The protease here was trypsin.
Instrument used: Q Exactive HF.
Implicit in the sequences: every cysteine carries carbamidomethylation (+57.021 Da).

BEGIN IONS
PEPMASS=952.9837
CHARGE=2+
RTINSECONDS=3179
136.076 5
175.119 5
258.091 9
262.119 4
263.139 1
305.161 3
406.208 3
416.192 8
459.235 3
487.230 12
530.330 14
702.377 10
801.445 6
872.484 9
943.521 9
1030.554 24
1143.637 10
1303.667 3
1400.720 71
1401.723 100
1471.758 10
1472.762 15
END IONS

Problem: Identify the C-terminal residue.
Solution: It is arginine (R).

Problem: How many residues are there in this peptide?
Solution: Length: 19 residues.

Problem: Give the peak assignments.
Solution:
- 175.119: y1
- 530.330: y4
- 702.377: y6
- 801.445: y7
- 872.484: y8
- 943.521: y9
- 1030.554: y10
- 1143.637: y11
- 1303.667: y12
- 1400.720: y13
- 1471.758: y14
- 416.192: b5-H2O
- 487.230: b6-H2O
- 258.091: internal PC
- 262.119: internal GGF
- 1401.723: y13 isotope
- 1472.762: y14 isotope

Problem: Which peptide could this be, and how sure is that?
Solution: TAGGFAPCLSAAVGDLIER
How sure: confident

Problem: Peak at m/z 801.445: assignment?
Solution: m/z: 801.445 | Ion: y7 | Description: the last 7 residues (VGDLIER), charge 1+

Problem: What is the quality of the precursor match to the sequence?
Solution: By calculation the m/z is 952.9804, which means an error of +3.5 ppm.

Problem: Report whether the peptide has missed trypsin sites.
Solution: There are none.